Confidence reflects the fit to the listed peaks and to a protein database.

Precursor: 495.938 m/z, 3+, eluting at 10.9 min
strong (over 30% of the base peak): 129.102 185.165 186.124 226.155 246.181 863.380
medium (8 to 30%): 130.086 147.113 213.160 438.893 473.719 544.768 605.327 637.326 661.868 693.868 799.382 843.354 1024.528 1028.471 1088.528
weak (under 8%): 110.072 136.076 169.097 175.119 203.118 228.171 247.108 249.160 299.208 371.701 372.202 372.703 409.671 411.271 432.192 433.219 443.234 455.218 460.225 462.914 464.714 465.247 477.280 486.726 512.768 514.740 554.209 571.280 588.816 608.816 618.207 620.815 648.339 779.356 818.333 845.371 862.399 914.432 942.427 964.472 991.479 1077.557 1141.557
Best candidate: VLGKPKPEEM(+15.99)N(+0.98)VK (probable, 95%)
Mods: oxidation on M10 and deamidation on N11
Elemental formula: C65H112N16O21S
Explained intensity: 65%
Backbone bonds with an ion: 8 of 12
Organism: Homo sapiens
Precursor neutral mass: 1484.792 Da
Stretches of unproven order: P7-N11
Fragment ions:
- y1, 147.113
- y2, 246.181
- y7, 863.380
- y7²⁺, 432.192
- y8, 991.479
- y9, 1088.528
- y9²⁺, 544.768
- y10²⁺, 608.816
- y11²⁺, 637.326
- y12²⁺, 693.868
- y12³⁺, 462.914
- b2, 213.160
- b11²⁺, 620.815
- y1-H2O, 129.102
- y1-NH3, 130.086
- y2-H2O, 228.171
- y7-CH4SO, 799.382
- y7-H2O, 845.371
- y9-CH4SO, 1024.528
- y9-CH4SO²⁺, 512.768
- y11-CH4SO²⁺, 605.327
- y12-CH4SO²⁺, 661.868
- a2, 185.165
- int LGK, 299.208
- int GKPK, 411.271
- int PEEM(+15.99)N(+0.98), 618.207

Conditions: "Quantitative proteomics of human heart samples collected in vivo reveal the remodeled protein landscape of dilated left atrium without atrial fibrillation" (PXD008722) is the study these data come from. Organism(s): Homo sapiens. Recorded for this sample: material: right atrium biopsy; clinical group: mitral valve regurgitation; fraction: 10. The proteins had been digested by trypsin. Instrument: Q Exactive (fragmentation by HCD).